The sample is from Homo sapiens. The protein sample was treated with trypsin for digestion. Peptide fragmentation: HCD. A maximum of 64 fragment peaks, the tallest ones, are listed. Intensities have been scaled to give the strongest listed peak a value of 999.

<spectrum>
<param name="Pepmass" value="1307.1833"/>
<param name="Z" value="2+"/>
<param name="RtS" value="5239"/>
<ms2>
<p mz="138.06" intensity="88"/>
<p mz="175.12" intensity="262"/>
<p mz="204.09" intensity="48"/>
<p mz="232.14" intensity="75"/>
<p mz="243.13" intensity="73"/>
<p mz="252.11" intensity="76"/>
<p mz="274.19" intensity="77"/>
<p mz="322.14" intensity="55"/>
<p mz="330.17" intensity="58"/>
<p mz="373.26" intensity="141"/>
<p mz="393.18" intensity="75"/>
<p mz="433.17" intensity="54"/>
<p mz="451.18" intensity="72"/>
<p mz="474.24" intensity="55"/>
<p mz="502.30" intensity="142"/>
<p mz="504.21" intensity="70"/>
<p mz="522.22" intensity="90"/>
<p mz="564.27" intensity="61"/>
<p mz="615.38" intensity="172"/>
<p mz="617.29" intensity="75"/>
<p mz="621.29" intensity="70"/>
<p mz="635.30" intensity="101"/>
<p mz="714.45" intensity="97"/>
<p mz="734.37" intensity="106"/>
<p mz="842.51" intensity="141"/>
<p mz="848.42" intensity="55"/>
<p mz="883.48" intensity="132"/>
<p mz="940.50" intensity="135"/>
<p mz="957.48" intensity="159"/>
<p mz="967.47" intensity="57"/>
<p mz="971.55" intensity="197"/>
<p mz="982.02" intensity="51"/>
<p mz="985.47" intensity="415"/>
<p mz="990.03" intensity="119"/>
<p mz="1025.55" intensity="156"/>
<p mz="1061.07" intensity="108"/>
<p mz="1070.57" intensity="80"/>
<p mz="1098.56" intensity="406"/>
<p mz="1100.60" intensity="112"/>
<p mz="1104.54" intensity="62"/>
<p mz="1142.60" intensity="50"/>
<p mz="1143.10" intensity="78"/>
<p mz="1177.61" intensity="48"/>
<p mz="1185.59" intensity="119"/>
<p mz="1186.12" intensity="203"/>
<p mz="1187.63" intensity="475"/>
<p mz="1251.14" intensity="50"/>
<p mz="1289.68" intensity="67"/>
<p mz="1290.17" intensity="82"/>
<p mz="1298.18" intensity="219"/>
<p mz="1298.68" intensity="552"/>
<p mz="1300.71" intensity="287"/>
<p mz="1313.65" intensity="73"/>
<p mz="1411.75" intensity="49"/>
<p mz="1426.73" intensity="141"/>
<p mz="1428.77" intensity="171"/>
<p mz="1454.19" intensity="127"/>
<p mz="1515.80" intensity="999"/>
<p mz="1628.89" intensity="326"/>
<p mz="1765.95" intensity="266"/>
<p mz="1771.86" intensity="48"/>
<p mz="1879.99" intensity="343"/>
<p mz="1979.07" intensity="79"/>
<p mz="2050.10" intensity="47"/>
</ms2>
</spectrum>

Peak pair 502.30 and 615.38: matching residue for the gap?
The gap amounts to 113.08; the matching residue is leucine or isoleucine (L/I) at residue mass 113.08.

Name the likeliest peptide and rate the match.
IESYAAVNHISQLSEEQVLEVVR
Chance of being right: 99%

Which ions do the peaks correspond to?
175.12 [y1], 274.19 [y2], 373.26 [y3], 502.30 [y4], 615.38 [y5], 714.45 [y6], 842.51 [y7], 971.55 [y8], 1100.60 [y9], 1187.63 [y10], 1300.71 [y11], 1428.77 [y12], 1515.80 [y13], 1628.89 [y14], 1765.95 [y15], 883.48 [y15++], 1879.99 [y16], 940.50 [y16++], 1979.07 [y17], 990.03 [y17++], 2050.10 [y18], 1025.55 [y18++], 1061.07 [y19++], 1142.60 [y20++], 1186.12 [y21++], 243.13 [b2], 330.17 [b3], 564.27 [b5], 635.30 [b6], 734.37 [b7], 848.42 [b8], 985.47 [b9], 1098.56 [b10], 1185.59 [b11], 1313.65 [b12], 1426.73 [b13], 1771.86 [b16], 1411.75 [y12-NH3], 1177.61 [y21-NH3++], 617.29 [b6-H2O], 967.47 [b9-H2O], 957.48 [a9], 1070.57 [a10], 1298.18 [p-H2O++], 1298.68 [p-NH3++], 252.11 [internal NH], 322.14 [internal SYA], 393.18 [internal SYAA], 451.18 [internal ESYA], 1143.10 [y20++ 13C]

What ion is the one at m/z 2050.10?
m/z 2050.10 is labelled y18, which refers to the last 18 residues (AVNHISQLSEEQVLEVVR), charge 1+.

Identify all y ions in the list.
y1, y2, y3, y4, y5, y6, y7, y8, y9, y10, y11, y12, y13, y14, y15, y16, y17, y18, y19, y20 and y21.